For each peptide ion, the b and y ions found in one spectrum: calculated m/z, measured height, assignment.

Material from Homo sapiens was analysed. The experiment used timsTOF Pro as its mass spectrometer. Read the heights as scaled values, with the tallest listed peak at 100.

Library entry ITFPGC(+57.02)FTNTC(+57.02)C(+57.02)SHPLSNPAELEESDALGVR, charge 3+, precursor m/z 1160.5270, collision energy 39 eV
```
331.209 100 <y3>
459.260 61 <b4>
515.330 62 <y5>
516.282 92 <b5>
693.349 92 <y13²⁺>
898.955 91 <y17²⁺>
975.474 66 <y9>
1047.945 31 <b18²⁺>
1088.558 26 <y10>
1483.125 84 <b26²⁺>
```

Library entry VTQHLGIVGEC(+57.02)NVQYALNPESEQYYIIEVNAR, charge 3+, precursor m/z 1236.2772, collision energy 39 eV
```
360.199 82 <y3>
459.267 61 <y4>
466.241 70 <b4>
588.310 100 <y5>
597.800 55 <b11²⁺>
701.394 56 <y6>
749.430 27 <b7>
814.478 58 <y7>
855.920 70 <y14²⁺>
885.436 50 <b16²⁺>
912.942 13 <y15²⁺>
941.978 65 <b17²⁺>
977.541 14 <y8>
998.999 22 <b18²⁺>
1047.526 69 <b19²⁺>
1140.605 28 <y9>
1200.098 38 <y20²⁺>
```

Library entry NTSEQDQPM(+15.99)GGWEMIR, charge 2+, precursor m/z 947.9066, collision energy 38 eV
```
216.098 42 <b2>
288.203 29 <y2>
419.243 32 <y3>
432.173 40 <b4>
548.286 32 <y4>
560.231 53 <b5>
675.258 86 <b6>
734.365 16 <y5>
791.387 29 <y6>
803.317 100 <b7>
848.408 66 <y7>
995.444 21 <y8>
1047.405 32 <b9>
1092.496 72 <y9>
1104.426 29 <b10>
1161.448 4 <b11>
1220.555 27 <y10>
1335.582 7 <y11>
1347.527 27 <b12>
```

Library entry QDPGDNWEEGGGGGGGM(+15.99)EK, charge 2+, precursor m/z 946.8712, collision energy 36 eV
```
594.255 100 <y6>
651.277 60 <y7>
822.341 29 <y10>
951.384 35 <y11>
1080.426 33 <y12>
```

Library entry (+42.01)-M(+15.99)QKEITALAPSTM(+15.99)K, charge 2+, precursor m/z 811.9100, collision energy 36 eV
```
395.196 38 <y3>
446.207 47 <b3>
575.249 80 <b4>
579.281 90 <y5>
650.318 80 <y6>
688.333 71 <b5>
763.402 100 <y7>
789.381 48 <b6>
834.439 34 <y8>
860.418 66 <b7>
935.487 40 <y9>
973.502 39 <b8>
1044.539 45 <b9>
1048.571 27 <y10>
1177.613 52 <y11>
```

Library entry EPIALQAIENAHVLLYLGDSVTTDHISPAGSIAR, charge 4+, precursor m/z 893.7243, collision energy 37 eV
```
504.783 78 <y10²⁺>
524.308 51 <b5>
652.366 12 <b6>
671.383 76 <y7>
693.872 65 <b13²⁺>
756.394 36 <y15²⁺>
758.416 97 <y8>
806.956 100 <b15²⁺>
813.908 89 <y16²⁺>
842.418 79 <y17²⁺>
965.530 41 <b9>
1008.559 27 <y10>
1037.034 67 <y20²⁺>
1247.158 37 <y24²⁺>
```

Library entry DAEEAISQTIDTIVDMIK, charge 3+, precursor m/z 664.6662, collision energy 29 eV
```
316.114 38 <b3>
445.157 26 <b4>
506.264 100 <y4>
516.194 30 <b5>
605.333 22 <y5>
629.278 54 <b6>
638.844 23 <y11²⁺>
716.310 13 <b7>
718.417 29 <y6>
819.464 20 <y7>
838.942 71 <y15²⁺>
903.464 4 <y16²⁺>
934.491 48 <y8>
945.416 23 <b9>
1047.575 21 <y9>
1148.623 13 <y10>
```

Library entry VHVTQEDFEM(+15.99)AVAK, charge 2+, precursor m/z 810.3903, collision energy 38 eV
```
237.135 100 <b2>
336.203 35 <b3>
437.251 42 <b4>
565.309 40 <b5>
694.352 39 <b6>
809.379 38 <b7>
811.402 18 <y7>
956.447 17 <b8>
1055.471 56 <y9>
1183.530 14 <y10>
1284.578 24 <y11>
1383.646 17 <y12>
1402.631 25 <b12>
```

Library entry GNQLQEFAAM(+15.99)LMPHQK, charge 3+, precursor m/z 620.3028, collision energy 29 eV
```
300.130 49 <b3>
412.230 78 <y3>
486.244 57 <y8²⁺>
509.283 100 <y4>
521.762 64 <y9²⁺>
595.296 25 <y10²⁺>
640.324 54 <y5>
659.818 5 <y11²⁺>
723.847 64 <y12²⁺>
753.408 37 <y6>
780.389 45 <y13²⁺>
900.443 20 <y7>
971.480 27 <y8>
1042.517 44 <y9>
```

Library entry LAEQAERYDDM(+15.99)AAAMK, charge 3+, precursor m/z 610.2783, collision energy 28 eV
```
314.171 42 <b3>
349.190 46 <y3>
420.228 65 <y4>
442.230 29 <b4>
513.267 19 <b5>
516.212 78 <y9²⁺>
594.263 81 <y10²⁺>
596.267 37 <b10²⁺>
638.300 23 <y6>
642.309 37 <b6>
658.784 52 <y11²⁺>
694.303 58 <y12²⁺>
705.304 83 <b12²⁺>
740.822 74 <b13²⁺>
753.327 34 <y7>
758.332 76 <y13²⁺>
776.341 27 <b14²⁺>
822.853 100 <y14²⁺>
858.372 49 <y15²⁺>
1076.501 19 <b9>
```

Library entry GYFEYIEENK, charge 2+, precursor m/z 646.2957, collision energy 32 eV
```
221.092 32 <b2>
261.156 49 <y2>
368.160 28 <b3>
390.198 60 <y3>
497.203 62 <b4>
519.241 47 <y4>
632.325 100 <y5>
660.266 47 <b5>
773.350 27 <b6>
795.388 54 <y6>
902.393 11 <b7>
924.431 79 <y7>
1071.499 36 <y8>
1145.479 41 <b9>
```

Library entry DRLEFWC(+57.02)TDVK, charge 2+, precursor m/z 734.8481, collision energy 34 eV
```
246.181 58 <y2>
272.135 65 <b2>
361.208 79 <y3>
385.219 95 <b3>
514.262 44 <b4>
622.286 66 <y5>
661.330 62 <b5>
808.366 7 <y6>
847.410 98 <b6>
955.434 48 <y7>
1007.440 100 <b7>
1108.488 27 <b8>
1223.515 59 <b9>
1322.583 54 <b10>
```